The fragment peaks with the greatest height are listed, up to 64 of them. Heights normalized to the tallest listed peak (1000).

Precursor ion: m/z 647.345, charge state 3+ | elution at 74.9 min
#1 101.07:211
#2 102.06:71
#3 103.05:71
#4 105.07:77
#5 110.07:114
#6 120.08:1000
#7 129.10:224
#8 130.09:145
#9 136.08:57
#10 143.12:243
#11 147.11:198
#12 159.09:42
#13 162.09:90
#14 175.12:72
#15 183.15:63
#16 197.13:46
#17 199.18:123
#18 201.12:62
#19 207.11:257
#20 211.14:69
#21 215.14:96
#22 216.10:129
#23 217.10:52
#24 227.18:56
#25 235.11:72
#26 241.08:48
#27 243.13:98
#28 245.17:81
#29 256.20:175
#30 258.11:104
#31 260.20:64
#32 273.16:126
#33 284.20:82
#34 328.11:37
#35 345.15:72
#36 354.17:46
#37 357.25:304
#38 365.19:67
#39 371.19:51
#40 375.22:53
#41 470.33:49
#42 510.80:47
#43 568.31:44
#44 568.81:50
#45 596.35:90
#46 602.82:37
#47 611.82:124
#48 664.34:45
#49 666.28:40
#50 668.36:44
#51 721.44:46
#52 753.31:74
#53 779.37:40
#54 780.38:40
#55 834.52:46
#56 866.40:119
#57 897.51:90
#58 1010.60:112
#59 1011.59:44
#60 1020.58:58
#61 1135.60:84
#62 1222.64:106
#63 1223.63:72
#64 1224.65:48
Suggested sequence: FSQELLSN[Deamidated]GELNHLPLK (confidence 0.99)
Modifications: deamidation on N8
Calculated monoisotopic mass: 1939.0051 Da
Share of listed intensity explained: 66%
Protein: Nucleolar transcription factor 1 (UBTF, P17480)
Residues: 578-594
Taxon: Homo sapiens
Observed mass: 1939.013 Da
Assigned peaks:
101.07 imm(Q)
102.06 imm(E)
110.07 imm(H)
120.08 imm(F)
129.10 y1-H2O
130.09 y1-NH3
147.11 y1
183.15 int LP-CO
199.18 int LL-CO
201.12 int LS
207.11 a2
211.14 int LP
215.14 int EL-CO
216.10 int SQ
217.10 b2-H2O
227.18 int LL
235.11 b2
243.13 int EL
258.11 int QE
260.20 y2
357.25 y3
365.19 int LNH
371.19 int QEL
470.33 y4
510.80 y9(2+)
568.31 y10(2+)
568.81 y10(2+) M+1
602.82 y11-H2O(2+)
611.82 y11(2+)
668.36 y12(2+)
721.44 y6
834.52 y7
1020.58 y9
1135.60 y10
1222.64 y11

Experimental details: The study's record names Escherichia coli and Homo sapiens. The sample: strain: HEK-293; material: cells; method: Q Exactive, data-dependent HCD, unlabeled. Peptides were produced with trypsin as the protease. Ions fragmented via HCD.